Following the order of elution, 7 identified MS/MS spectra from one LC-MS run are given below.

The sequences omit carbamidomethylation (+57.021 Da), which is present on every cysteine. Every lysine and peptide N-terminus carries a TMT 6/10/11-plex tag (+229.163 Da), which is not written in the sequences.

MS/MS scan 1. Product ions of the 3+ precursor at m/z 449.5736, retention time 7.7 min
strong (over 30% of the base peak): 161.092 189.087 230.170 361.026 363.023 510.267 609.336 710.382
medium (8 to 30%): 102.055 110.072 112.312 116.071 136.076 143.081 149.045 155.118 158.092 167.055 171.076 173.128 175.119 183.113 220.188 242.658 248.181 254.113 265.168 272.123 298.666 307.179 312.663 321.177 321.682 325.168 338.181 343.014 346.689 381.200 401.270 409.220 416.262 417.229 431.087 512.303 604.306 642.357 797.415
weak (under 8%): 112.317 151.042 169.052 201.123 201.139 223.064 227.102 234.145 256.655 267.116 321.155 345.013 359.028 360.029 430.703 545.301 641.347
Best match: AM[+15.9949]QEPEVAAR 85%
Mods: oxidation on M2 | Mass error: +9.4 ppm | Precursor neutral mass: 1345.699 Da
Explained peaks: 230.170 tag ion, 642.357 y6, 175.119 y1, 321.682 y6²⁺, 102.055 imm(E), 416.262 y4, 512.303 b3-CH4SO, 158.092 y1-NH3, 641.347 b4-CH4SO, 545.301 y5

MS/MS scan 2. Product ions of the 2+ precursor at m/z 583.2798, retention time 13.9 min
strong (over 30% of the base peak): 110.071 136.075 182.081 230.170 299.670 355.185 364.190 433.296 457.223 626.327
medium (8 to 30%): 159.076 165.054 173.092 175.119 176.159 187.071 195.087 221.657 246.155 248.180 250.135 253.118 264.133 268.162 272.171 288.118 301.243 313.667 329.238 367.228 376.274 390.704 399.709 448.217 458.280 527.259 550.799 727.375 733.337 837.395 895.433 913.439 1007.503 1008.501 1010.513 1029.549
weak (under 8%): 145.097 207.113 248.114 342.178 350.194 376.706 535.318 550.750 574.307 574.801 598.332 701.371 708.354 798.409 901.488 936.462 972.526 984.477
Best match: HCVTADAY 99%
Mods: only the fixed ones | Mass error: +1.2 ppm | Source protein: Undecaprenyl-phosphate glucose phosphotransferase (E8L03_20205, A0ABX6NKF9) | Precursor neutral mass: 1164.545 Da
Explained peaks: 457.223 b6²⁺, 355.185 b4-H2O²⁺, 182.081 y1, 230.170 tag ion, 364.190 b4²⁺, 626.327 b3, 136.075 imm(Y), 110.071 imm(H), 527.259 b2, 913.439 b6, 367.228 b1, 253.118 y2, 288.118 internal TAD, 390.704 b5-H2O²⁺, 727.375 b4, 187.071 internal AD, 399.709 b5²⁺, 895.433 b6-H2O, 448.217 b6-H2O²⁺, 173.092 internal TA, 159.076 internal AD-CO, 798.409 b5, 984.477 b7, 598.332 a3, 145.097 internal TA-CO

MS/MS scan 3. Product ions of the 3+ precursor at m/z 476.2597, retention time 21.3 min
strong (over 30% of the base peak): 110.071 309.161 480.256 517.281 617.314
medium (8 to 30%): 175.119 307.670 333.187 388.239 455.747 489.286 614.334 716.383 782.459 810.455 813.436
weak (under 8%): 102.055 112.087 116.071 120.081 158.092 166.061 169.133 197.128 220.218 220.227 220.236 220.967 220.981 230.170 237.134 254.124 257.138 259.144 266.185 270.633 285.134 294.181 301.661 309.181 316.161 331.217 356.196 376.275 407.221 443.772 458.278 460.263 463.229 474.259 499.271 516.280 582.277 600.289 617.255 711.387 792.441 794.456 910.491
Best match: TGEPPVHFGTR 99%
Mods: only the fixed ones | Mass error: +0.4 ppm | Source protein: biotin carboxylase (DQK91_13285, A0A6P1ZGI6) | Precursor neutral mass: 1425.757 Da
Explained peaks: 517.281 b3, 110.071 imm(H), 480.256 y4, 617.314 y5, 309.161 y5²⁺, 614.334 b4, 455.747 y8²⁺, 333.187 y3, 813.436 y7, 810.455 b6, 489.286 a3, 175.119 y1, 716.383 y6, 782.459 a6, 388.239 b2, 407.221 y7²⁺, 285.134 internal HF, 474.259 b7²⁺, 230.170 tag ion, 257.138 internal HF-CO, 331.217 b1, 910.491 y8, 463.229 y4-NH3, 102.055 imm(E), 169.133 internal PV-CO, 499.271 b3-H2O, 120.081 imm(F), 158.092 y1-NH3, 294.181 internal PPV, 600.289 y5-NH3, 237.134 internal VH, 112.087 imm(R-NH3), 316.161 y3-NH3, 711.387 b5, 197.128 internal PV, 792.441 b6-H2O

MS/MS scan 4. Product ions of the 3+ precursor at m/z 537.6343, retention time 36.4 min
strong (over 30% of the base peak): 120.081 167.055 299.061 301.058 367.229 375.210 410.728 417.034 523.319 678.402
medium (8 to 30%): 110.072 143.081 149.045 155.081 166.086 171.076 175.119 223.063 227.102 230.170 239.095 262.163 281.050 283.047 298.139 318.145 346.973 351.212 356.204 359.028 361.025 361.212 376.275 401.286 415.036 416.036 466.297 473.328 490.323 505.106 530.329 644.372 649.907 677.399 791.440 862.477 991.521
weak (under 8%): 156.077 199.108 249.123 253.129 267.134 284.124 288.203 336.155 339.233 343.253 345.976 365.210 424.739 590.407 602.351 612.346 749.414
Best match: HVGPEAFNELIR 99%
Mods: only the fixed ones | Mass error: +1.9 ppm | Precursor neutral mass: 1609.881 Da
Explained peaks: 375.210 b5²⁺, 120.081 imm(F), 367.229 b1, 523.319 b3, 410.728 b6²⁺, 644.372 y5, 230.170 tag ion, 791.440 y6, 175.119 y1, 466.297 b2, 862.477 y7, 262.163 b3²⁺, 110.072 imm(H), 530.329 y4, 401.286 y3, 298.139 internal PEA, 991.521 y8, 288.203 y2, 284.124 internal GPE, 749.414 b5, 339.233 a1

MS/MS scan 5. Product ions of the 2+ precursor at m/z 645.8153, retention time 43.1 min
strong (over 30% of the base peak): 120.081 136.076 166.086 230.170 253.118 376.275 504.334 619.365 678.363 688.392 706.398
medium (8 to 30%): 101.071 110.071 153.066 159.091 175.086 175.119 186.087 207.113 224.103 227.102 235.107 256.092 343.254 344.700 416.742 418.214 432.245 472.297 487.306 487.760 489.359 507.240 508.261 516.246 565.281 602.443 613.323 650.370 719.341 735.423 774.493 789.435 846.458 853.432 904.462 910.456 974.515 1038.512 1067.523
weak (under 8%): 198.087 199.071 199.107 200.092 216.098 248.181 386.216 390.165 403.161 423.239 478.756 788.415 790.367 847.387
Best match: LEFSM[+15.9949]GQSF 99%
Mods: oxidation on M5 | Mass error: -0.3 ppm | Source protein: Outer membrane protein assembly factor BamA (bamA, A0A6P1ZCM2) | Precursor neutral mass: 1289.616 Da
Explained peaks: 166.086 y1, 253.118 y2, 120.081 imm(F), 706.398 b4, 230.170 tag ion, 688.392 b4-H2O, 619.365 b3, 472.297 b2, 853.432 b5, 910.456 b6, 235.107 y2-H2O, 343.254 b1, 789.435 b5-CH4SO, 974.515 b7-CH4SO, 846.458 b6-CH4SO, 101.071 imm(Q), 1038.512 b7

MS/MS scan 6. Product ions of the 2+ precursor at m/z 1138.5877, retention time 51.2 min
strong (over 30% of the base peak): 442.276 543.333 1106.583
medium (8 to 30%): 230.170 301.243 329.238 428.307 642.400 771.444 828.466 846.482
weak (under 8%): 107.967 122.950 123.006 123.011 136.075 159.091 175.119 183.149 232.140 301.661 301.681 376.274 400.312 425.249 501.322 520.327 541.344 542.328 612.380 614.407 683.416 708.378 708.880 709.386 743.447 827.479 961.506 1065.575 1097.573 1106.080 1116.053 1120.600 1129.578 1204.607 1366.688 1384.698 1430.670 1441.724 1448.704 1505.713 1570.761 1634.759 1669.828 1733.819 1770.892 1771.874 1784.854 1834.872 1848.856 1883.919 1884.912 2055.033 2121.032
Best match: VVDVEGPM[+15.9949]GWDYAAVPLGR 99%
Mods: oxidation on M8 | Mass error: +4.3 ppm | Source protein: Bacteriocin (DQK91_03030, A0A6P1ZMJ8) | Precursor neutral mass: 2275.161 Da
Explained peaks: 1106.583 prec-CH4SO²⁺, 543.333 b3, 442.276 y4, 771.444 b5, 846.482 y8, 329.238 b1, 230.170 tag ion, 642.400 b4, 428.307 b2, 301.243 a1, 828.466 b6, 1441.724 y14-CH4SO, 1129.578 b9, 1505.713 y14, 1669.828 y16-CH4SO, 175.119 y1, 1366.688 b11-CH4SO, 1770.892 b15-CH4SO, 1733.819 y16, 425.249 y4-NH3, 541.344 y5, 1570.761 y15-CH4SO, 1384.698 y13-CH4SO, 1884.912 y18-CH4SO M+1, 1430.670 b11, 683.416 y7, 232.140 y2, 159.091 imm(W), 1784.854 y17-CH4SO, 743.447 a5, 1834.872 b15, 1204.607 y11, 1448.704 y13, 1883.919 y18-CH4SO, 961.506 y9, 400.312 a2, 1634.759 y15, 612.380 y6, 614.407 a4, 136.075 imm(Y), 1065.575 b9-CH4SO, 1848.856 y17

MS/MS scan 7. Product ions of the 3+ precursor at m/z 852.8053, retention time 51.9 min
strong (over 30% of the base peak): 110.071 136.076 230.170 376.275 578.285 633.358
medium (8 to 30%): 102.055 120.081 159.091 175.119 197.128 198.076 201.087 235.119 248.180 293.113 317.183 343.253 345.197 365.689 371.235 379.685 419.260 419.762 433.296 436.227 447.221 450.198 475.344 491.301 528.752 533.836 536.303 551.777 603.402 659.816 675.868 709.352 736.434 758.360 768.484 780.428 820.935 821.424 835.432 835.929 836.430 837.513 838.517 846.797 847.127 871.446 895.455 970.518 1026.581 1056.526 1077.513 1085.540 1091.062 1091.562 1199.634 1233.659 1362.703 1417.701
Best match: DNANNLVDIYEAFKDK 99%
Mods: only the fixed ones | Mass error: +3.9 ppm | Precursor neutral mass: 2555.394 Da
Explained peaks: 376.275 y1, 230.170 tag ion, 136.076 imm(Y), 120.081 imm(F), 1091.562 b15²⁺ M+1, 847.127 prec-NH3³⁺, 1085.540 b8, 871.446 b6, 736.434 y8²⁺, 533.836 y5²⁺, 1091.062 b15²⁺, 758.360 b5, 345.197 b1, 491.301 y2, 102.055 imm(E), 970.518 b7, 846.797 prec-H2O³⁺

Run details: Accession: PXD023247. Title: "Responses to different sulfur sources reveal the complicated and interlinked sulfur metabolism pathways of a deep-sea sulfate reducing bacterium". Taxonomy: Oceanidesulfovibrio marinus. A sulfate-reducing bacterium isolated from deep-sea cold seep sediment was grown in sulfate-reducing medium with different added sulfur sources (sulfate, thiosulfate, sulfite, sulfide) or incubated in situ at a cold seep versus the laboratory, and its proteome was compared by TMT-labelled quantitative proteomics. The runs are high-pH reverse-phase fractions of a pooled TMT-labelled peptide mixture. Protein cleavage by trypsin. How were the spectra acquired? On Q Exactive Plus, using HCD.